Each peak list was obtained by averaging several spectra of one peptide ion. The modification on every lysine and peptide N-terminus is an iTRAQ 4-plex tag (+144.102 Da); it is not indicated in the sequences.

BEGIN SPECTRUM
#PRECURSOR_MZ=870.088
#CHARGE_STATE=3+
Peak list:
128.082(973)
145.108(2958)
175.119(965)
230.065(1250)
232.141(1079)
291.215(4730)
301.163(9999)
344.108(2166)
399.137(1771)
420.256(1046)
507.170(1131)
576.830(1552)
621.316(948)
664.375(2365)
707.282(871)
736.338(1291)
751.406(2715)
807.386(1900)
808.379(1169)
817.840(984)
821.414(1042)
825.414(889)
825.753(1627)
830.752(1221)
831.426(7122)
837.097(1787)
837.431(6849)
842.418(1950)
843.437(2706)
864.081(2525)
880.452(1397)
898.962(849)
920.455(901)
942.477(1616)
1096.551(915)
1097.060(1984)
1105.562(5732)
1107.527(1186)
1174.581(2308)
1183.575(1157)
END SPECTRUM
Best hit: SS(ph)PTQSLSNSNEKESPFEK (0.98)
Protein match: Proliferation marker protein Ki-67 (Mki67, E9PVX6)
Location: 212-230
Peak identities: 145.108 (cleaved tag) | 232.141 (b1) | 291.215 (y1) | 301.163 (b2-H3PO4) | 399.137 (b2) | 420.256 (y2) | 576.830 (y7 2+) | 664.375 (y4) | 707.282 (b5-H2O) | 751.406 (y5) | 837.431 (precursor-H3PO4 3+) | 842.418 (y12 2+) | 864.081 (precursor-H2O 3+) | 880.452 (y6) | 898.962 (y13 2+) | 942.477 (y14 2+) | 1096.551 (y17-H2O 2+) | 1097.060 (y17-NH3 2+) | 1105.562 (y17 2+)

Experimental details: The origin of the sample is Mus musculus. Tandem mass spectra were obtained by HCD.